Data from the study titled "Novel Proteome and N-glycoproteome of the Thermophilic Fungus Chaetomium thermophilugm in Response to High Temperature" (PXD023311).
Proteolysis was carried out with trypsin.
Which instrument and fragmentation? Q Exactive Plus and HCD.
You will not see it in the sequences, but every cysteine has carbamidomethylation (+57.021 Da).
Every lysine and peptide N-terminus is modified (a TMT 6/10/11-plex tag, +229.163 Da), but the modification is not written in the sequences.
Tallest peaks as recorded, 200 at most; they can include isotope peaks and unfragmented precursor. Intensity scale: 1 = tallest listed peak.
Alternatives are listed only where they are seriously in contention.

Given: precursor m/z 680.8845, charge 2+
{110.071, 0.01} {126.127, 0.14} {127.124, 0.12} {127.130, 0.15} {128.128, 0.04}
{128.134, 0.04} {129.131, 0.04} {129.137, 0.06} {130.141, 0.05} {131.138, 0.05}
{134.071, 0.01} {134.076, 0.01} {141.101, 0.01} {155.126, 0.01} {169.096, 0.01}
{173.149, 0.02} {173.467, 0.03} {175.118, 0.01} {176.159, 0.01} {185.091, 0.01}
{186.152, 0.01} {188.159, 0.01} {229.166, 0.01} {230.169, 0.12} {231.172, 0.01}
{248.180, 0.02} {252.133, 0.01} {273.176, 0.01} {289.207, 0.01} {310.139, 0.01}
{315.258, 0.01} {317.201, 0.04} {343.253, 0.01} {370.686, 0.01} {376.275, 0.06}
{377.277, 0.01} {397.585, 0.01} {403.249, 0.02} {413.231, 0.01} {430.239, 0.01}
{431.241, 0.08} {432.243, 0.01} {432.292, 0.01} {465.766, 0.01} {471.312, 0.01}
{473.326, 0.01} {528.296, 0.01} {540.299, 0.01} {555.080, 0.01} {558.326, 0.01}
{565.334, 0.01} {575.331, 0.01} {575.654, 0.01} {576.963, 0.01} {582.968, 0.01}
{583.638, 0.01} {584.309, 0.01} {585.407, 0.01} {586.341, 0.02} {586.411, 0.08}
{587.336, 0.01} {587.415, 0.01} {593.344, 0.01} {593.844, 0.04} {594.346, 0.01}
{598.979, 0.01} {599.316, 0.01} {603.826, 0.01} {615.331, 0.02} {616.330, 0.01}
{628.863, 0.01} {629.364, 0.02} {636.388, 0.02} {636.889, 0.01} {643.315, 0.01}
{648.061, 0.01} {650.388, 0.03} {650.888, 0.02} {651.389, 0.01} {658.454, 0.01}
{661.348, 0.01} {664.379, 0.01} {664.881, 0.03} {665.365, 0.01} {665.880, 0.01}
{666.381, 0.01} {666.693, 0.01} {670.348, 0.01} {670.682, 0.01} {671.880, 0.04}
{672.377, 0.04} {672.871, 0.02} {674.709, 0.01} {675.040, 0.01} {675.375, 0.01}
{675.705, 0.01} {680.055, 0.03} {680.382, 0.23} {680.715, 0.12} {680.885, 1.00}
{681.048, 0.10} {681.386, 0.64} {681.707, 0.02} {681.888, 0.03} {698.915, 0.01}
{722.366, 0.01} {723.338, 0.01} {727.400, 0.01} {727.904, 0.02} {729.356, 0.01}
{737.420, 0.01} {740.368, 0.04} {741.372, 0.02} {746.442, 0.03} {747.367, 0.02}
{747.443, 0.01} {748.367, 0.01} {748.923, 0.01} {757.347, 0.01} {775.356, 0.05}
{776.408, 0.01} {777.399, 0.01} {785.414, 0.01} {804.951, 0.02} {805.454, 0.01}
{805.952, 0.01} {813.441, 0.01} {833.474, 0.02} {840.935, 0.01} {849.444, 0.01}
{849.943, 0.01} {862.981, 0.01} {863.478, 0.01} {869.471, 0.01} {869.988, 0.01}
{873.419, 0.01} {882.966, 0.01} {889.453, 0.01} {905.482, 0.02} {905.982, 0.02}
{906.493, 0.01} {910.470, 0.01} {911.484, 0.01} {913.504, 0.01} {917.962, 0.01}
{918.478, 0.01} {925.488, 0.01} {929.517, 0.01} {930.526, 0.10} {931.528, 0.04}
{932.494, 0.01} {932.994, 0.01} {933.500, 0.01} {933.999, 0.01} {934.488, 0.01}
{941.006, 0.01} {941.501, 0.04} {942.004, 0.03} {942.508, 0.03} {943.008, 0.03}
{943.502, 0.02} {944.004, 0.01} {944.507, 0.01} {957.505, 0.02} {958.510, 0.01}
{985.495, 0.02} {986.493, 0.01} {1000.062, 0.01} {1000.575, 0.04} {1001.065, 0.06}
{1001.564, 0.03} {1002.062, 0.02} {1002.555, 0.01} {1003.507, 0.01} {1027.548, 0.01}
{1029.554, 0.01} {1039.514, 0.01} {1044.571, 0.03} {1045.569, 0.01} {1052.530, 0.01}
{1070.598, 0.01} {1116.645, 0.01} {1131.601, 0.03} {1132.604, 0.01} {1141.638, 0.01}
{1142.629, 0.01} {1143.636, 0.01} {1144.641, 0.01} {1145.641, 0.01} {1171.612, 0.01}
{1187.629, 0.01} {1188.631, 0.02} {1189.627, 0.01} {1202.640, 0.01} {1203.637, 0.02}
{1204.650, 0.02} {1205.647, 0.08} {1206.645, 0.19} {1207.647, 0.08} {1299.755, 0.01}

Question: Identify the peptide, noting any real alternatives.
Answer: SNPSCPIK (0.99)

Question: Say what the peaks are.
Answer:
680.885  prec²⁺
681.386  prec²⁺ iso1
127.130  reporter ion
126.127  reporter ion
127.124  reporter ion
230.169  whole tag
930.526  y6
586.411  y3
431.241  b2
376.275  y1
129.137  reporter ion
130.141  reporter ion
131.138  reporter ion
775.356  b5
672.377  prec-NH3²⁺
931.528  y6 iso1
317.201  b1
128.134  reporter ion
128.128  reporter ion
671.880  prec-H2O²⁺
129.131  reporter ion
746.442  y4
681.888  prec²⁺ iso2
1044.571  y7
985.495  b7
747.367  a5
957.505  a7
403.249  a2
615.331  b4
833.474  y5
587.415  y3 iso1
289.207  a1
432.243  b2 iso1
1045.569  y7 iso1
986.493  b7 iso1
748.367  a5 iso1
587.336  a4
757.347  b5-H2O
377.277  y1 iso1
465.766  y6²⁺
528.296  b3
616.330  b4 iso1
413.231  b2-H2O
747.443  y4 iso1
1027.548  y7-NH3
913.504  y6-NH3
231.172  whole tag iso1
958.510  a7 iso1

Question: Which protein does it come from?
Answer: Proteasome subunit beta (CTHT_0059780, G0SEU9, Chaetomium thermophilum), residues 58 to 65.

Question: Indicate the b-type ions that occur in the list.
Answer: b1, b2, b3, b4, b5 and b7.

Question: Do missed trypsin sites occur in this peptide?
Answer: No site was missed.

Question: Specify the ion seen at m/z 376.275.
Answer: The m/z 376.275 peak is y1, meaning the last residue (K), charge 1+.